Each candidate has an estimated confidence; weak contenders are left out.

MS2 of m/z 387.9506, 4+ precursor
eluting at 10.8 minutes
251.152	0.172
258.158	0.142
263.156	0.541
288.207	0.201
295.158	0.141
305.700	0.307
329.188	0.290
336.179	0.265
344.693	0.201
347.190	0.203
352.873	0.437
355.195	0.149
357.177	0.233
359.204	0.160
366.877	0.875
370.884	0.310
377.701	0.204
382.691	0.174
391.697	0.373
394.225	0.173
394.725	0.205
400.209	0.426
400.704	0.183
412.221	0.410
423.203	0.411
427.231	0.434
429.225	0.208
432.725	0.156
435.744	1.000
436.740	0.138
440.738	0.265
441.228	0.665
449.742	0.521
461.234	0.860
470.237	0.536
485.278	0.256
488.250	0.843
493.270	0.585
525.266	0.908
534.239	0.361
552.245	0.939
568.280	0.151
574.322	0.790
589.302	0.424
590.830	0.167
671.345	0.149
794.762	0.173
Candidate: RGDKVDQVVETM(+15.99)R (prob. 90%)
Modified residues: oxidation on M12; Elemental formula: C62H109N21O23S; Calculated mass: 1547.7726 Da; Protein's organism: Myxococcus xanthus; Precursor neutral mass: 1547.773 Da
Marked peaks: y2-CH4SO (258.158), b6^2 (336.179), y3-CH4SO (359.204), b7-NH3^2 (391.697), b7^2 (400.209), y3 (423.203), b8-H2O^2 (440.738), b8-NH3^2 (441.228), b8^2 (449.742), y4-CH4SO (488.250), y4-H2O (534.239), y4 (552.245), b6 (671.345)

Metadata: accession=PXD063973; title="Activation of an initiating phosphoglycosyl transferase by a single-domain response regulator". Taxonomy: Myxococcus xanthus DK 1622. The sample: strain: DK1622 background; material: cells. Protease for the digest: trypsin. Mass spectrometer Orbitrap Exploris 480, fragmentation HCD.